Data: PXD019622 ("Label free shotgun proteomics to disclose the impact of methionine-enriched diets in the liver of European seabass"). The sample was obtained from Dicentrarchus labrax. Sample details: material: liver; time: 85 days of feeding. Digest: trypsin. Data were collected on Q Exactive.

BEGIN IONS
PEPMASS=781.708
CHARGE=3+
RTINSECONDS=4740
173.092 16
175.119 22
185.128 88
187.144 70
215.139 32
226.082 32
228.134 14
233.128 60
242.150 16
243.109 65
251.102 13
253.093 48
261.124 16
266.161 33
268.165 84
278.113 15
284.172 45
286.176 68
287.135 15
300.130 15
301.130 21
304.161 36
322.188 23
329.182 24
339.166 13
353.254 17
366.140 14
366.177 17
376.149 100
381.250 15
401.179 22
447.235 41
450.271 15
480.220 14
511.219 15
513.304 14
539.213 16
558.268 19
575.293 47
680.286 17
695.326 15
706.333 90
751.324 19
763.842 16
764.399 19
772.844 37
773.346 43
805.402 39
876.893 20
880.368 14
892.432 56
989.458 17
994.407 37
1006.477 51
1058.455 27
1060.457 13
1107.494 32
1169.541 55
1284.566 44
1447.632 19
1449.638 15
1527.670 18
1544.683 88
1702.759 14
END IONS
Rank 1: IATLNQGTPYDYNSVMQYHK
Chance of being right: 0.99
Could also be: nothing close
Elemental formula: C104H155N27O33S | Calculated mass: 2342.1001 Da | Explained intensity: 75% | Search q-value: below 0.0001 | Neutral mass: 2342.102 Da | Stretches of unproven order: I1-A2, L4-N5, G7-T8, H19-K20
Assigned peaks: {"internal-AT": 173.092, "b2": 185.128, "internal-TL-CO": 187.144, "internal-TL": 215.139, "internal-LN": 228.134, "internal-PY-CO": 233.128, "internal-NQ": 243.109, "internal-PY": 261.124, "y2-H2O": 266.161, "b3-H2O": 268.165, "internal-YN": 278.113, "y2": 284.172, "b3": 286.176, "internal-QGT": 287.135, "internal-NQG": 300.130, "internal-YH": 301.130, "internal-TLN": 329.182, "internal-PYD": 376.149, "b4-H2O": 381.250, "internal-NQGT": 401.179, "y3": 447.235, "b5": 513.304, "internal-PYDY": 539.213, "y4-NH3": 558.268, "y4": 575.293, "y5": 706.333, "y12-H2O++": 763.842, "y12++": 772.844, "y12++ 13C": 773.346, "y6": 805.402, "y7": 892.432, "y8-NH3": 989.458, "y8": 1006.477, "y9": 1169.541, "y10": 1284.566, "y11": 1447.632, "y12-NH3": 1527.670, "y12": 1544.683, "y14": 1702.759}